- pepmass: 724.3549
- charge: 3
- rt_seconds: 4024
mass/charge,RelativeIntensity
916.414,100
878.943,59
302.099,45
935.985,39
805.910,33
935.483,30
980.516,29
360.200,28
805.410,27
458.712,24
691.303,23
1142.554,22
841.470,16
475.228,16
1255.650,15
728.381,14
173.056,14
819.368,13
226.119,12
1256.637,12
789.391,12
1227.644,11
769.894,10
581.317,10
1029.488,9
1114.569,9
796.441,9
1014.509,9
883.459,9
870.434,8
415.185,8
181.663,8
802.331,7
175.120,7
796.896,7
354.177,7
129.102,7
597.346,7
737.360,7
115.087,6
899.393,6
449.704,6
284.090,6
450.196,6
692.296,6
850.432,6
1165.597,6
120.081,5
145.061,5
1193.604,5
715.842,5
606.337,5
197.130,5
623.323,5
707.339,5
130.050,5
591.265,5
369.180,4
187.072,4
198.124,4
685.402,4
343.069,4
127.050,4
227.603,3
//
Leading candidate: DGELFARPQQLPQTDDQGR
Estimated confidence: 99%
PTMs: none
Elemental formula: C91H143N29O33
Precursor mass error: +1.2 ppm
Intensity explained: 74%
From protein: DUF190 domain-containing protein (Rv3071, P95087)
Protein's organism: Mycobacterium tuberculosis
Fragment assignments:
175.120  y1
360.200  y3
475.228  y4
691.303  y6
819.368  y7
916.414  y8
458.712  y8++
1029.488  y9
769.894  y13++
805.410  y14++
878.943  y15++
935.483  y16++
173.056  b2
302.099  b3
415.185  b4
789.391  b7
1014.509  b9
1142.554  b10
1255.650  b11
802.331  y7-NH3
899.393  y8-NH3
449.704  y8-H2O++
450.196  y8-NH3++
796.896  y14-NH3++
870.434  y15-NH3++
284.090  b3-H2O
145.061  a2
1114.569  a10
187.072  int(GE)
198.124  int(PQ-CO)
226.119  int(PQ)
354.177  int(PQQ)
120.081  F immonium
805.910  y14++ isotope
935.985  y16++ isotope

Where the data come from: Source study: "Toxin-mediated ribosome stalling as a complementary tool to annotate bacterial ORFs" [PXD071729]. The sample was taken from Mycobacterium tuberculosis H37Rv. Digestion: trypsin. Mass spectrometer used: Orbitrap Eclipse.